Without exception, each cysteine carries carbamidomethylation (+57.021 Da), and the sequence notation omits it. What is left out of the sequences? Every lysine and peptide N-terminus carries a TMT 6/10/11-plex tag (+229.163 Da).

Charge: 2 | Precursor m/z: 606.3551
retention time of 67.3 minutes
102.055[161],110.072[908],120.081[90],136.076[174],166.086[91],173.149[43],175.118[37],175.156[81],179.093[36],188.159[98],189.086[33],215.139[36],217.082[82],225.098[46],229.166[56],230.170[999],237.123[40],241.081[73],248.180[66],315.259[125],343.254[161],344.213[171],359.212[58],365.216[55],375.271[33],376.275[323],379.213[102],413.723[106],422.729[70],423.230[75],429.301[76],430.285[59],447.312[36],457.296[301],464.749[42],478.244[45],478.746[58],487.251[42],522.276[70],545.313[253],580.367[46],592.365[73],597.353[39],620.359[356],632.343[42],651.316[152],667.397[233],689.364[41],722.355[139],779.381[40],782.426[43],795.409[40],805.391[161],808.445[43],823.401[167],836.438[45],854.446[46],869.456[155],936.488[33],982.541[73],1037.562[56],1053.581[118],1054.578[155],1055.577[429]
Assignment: LSDSGFK, 99%
Modifications: only the fixed ones
Chemical formula: C49[13C]8H92N10[15N]2O16
Monoisotopic mass: 1210.6963 Da
Precursor mass error: -0.6 ppm
Explained intensity: 33%
Backbone bonds with an ion: 6 of 6
Observed mass: 1210.696 Da
Annotated peaks: immonium F 120.08 | whole tag 230.17 | a1 315.26 | b1 343.25 | y1 376.28 | b2 430.29 | b3 545.31 | y3 580.37 | parent-H2O 2+ 597.35 | b4 632.34 | y4 667.40 | b5 689.36 | y5 782.43 | a6 808.45 | b6 836.44 | y6 869.46

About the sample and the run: Biological source: Bos taurus. Naturally occurring bovine mastitis was studied by quantifying milk and serum proteome changes in healthy cows, cows with subclinical mastitis and cows with clinical mastitis. Samples from individual cows were TMT sixplex labelled together with a pooled internal standard and analysed by shotgun LC-MS/MS; these runs are the serum sets. The sample: material: serum. Peptides were generated by digestion with trypsin. The data come from Q Exactive.